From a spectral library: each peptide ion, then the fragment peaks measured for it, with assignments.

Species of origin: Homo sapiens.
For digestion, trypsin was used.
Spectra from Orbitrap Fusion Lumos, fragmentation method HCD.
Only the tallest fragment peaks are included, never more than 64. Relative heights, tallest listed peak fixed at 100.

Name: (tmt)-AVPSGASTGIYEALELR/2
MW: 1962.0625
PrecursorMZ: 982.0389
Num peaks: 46
110.071 7
113.220 2
120.080 7
136.076 7 imm. Y
159.093 4
173.151 3
174.398 3
175.119 19 y1
178.314 8
178.333 44
188.159 4
229.119 4
230.170 44 intact tag
273.212 26 a1
288.203 22 y2
301.207 100 b1
313.152 5 PSGA internal
364.154 4
372.281 36 a2
376.275 11
400.277 77 b2
470.259 5
477.241 5
584.355 5 b4
601.369 16 y5
712.404 7 y6-18
730.442 6
782.893 4
822.356 4
893.479 7 y7
922.521 5
957.511 9 b9
973.544 5
979.521 5
1063.579 5 y9
1070.602 7 b10
1165.628 5
1251.663 5 y11
1252.662 5 y11 isotope
1379.720 5 y13
1380.731 8 y13 isotope
1520.824 6
1563.800 39 y15
1564.804 65 y15 isotope
1663.931 5
1966.230 5
Estimated probability: 0.99

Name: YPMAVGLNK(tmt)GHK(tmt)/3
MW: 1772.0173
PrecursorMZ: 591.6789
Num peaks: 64
136.076 28 imm. Y
143.118 2
153.102 16
175.090 3 MA-28 internal
178.321 7
178.340 3
201.105 22 PM-28 internal
203.085 3 MA internal
229.100 16 PM internal
230.170 31 intact tag
233.129 20 a2
257.171 2 y2^2+
261.124 12 b2
300.138 30 PMA internal
343.254 3
347.892 2
371.212 6
374.154 7 b3-18
376.276 23 y1
392.164 5 b3
399.206 6 PMAV internal
404.593 5
435.207 6 a4
437.616 6
461.295 5 y9^3+
463.202 9 b4
464.311 10 y4^2+
504.975 3 y10^3+
512.816 4 y5-17^2+
513.334 9 y2
521.332 24 y5^2+
526.820 2
528.327 2
531.652 2
534.274 4
537.327 14 y11^3+
560.831 2
570.356 18 y3
577.873 14 y6^2+
597.870 3 y7-17^2+
605.885 4
606.385 100 y7^2+
642.412 3 GLNK(tmt) internal
646.917 2
647.401 3 y8-17^2+
655.919 54 y8^2+
682.433 2
682.926 3 y9-17^2+
691.437 71 y9^2+
748.447 3 y10-17^2+
756.958 58 y10^2+
761.950 2
805.483 10 y11^2+
808.954 2
836.489 2
884.535 4
1024.595 2
1041.652 3 y5
1053.634 2
1054.634 11
1153.704 7
1211.760 3 y7
1224.735 6
1355.780 7
Estimated probability: 0.99